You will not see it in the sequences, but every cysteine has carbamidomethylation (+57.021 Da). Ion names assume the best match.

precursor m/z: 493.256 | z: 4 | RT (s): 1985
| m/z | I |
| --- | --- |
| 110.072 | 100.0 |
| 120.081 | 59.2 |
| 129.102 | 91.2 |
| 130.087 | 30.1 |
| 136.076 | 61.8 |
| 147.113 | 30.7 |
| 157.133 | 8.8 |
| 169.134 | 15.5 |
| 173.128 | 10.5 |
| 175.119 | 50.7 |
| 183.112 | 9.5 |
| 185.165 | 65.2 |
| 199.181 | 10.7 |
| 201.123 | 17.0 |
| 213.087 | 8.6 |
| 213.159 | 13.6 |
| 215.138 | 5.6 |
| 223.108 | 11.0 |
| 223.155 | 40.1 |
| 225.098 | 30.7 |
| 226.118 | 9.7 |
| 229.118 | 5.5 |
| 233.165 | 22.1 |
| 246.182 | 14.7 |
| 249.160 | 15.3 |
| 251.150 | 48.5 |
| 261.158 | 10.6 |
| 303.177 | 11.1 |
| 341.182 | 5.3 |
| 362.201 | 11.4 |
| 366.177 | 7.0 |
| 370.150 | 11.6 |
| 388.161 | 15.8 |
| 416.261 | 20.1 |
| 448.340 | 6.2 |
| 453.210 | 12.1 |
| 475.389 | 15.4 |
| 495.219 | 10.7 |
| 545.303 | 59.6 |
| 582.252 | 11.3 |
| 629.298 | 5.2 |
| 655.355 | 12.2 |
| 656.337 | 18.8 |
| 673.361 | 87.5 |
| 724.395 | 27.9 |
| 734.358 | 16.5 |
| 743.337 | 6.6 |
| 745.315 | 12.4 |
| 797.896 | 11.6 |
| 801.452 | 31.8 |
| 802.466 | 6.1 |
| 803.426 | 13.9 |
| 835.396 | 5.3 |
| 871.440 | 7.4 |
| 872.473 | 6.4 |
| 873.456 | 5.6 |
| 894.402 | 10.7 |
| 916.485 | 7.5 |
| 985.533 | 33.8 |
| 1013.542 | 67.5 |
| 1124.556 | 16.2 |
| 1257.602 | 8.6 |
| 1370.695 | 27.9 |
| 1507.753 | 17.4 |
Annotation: 175.119 [y1], 303.177 [y2], 416.261 [y3], 545.303 [y4], 673.361 [y5], 801.452 [y6], 916.485 [y7], 1013.542 [y8], 1257.602 [y10], 629.298 [y10^2], 1370.695 [y11], 1507.753 [y12], 797.896 [y13^2], 213.159 [b2], 655.355 [y5-H2O], 656.337 [y5-NH3], 1124.556 [y9-H2O], 185.165 [a2], 201.123 [LD-CO internal], 213.087 [PD internal], 223.155 [HL-CO internal], 225.098 [SH internal], 229.118 [LD internal], 251.150 [HL internal], 341.182 [PDK internal], 366.177 [HLD internal], 370.150 [YSH-H2O internal], 388.161 [YSH internal], 453.210 [SHLD internal], 495.219 [HLDE internal], 110.072 [H immonium], 136.076 [Y immonium]
Peptide candidates: {"VLYSHLDEPDKQEIQR": 0.99}
Modified residues: none; Formula: C86H136N24O29; Bonds covered: 13 of 15; Source protein: Aconitate hydratase, mitochondrial (408446, A0A7M7R2P2); Taxon: Apis mellifera; Neutral mass: 1968.995 Da; Order not shown by the fragments: V1-L2, D7-E8

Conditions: Organism: Apis mellifera. Enzyme: trypsin. What were the spectra measured on? Q Exactive.